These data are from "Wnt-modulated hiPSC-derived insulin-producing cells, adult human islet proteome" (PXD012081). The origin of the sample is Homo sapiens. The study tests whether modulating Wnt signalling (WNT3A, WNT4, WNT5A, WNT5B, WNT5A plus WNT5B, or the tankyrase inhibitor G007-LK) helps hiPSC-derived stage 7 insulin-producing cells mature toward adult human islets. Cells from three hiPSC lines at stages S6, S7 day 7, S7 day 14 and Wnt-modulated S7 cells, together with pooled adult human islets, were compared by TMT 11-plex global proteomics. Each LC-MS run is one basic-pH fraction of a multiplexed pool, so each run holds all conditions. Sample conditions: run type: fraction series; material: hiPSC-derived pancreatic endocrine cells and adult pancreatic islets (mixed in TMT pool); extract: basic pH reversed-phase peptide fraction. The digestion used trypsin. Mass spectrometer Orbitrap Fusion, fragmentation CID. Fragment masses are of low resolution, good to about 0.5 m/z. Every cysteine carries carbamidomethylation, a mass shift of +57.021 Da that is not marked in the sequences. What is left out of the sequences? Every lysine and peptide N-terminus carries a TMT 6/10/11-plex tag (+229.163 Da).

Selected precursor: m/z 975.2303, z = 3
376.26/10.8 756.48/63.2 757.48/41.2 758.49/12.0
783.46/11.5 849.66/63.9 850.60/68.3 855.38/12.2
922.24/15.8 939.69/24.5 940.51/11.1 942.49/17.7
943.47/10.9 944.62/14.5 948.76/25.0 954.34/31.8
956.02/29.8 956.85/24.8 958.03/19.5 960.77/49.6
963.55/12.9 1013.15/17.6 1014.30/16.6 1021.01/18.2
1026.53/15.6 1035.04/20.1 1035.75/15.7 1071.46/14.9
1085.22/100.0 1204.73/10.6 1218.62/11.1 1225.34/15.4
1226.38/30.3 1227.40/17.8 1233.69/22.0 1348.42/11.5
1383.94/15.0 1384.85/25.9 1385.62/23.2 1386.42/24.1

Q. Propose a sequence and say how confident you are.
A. TQGPVATEPDKDQGSVVPGLLK (prob. 0.99)

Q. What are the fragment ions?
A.
756.48 → y(5)
855.38 → y(6)
954.34 → y(7)
1226.38 → y(10)
956.02 → y(14)(2+)
1021.01 → y(15)(2+)
1071.46 → y(16)(2+)
1204.73 → y(19)(2+)
1013.15 → b(8)
1225.34 → b(10)
1035.04 → b(16)(2+)
849.66 → y(12)(2+) or b(12)(2+)
1227.40 → y(10) 13C

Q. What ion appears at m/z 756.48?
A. The ion y(5) gives the peak at m/z 756.48; it corresponds to the last 5 residues (PGLLK), charge 1+.

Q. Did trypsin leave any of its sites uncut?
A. missed=1; after K11.

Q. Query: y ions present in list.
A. y5, y6, y7, y10, y14, y15, y16 and y19.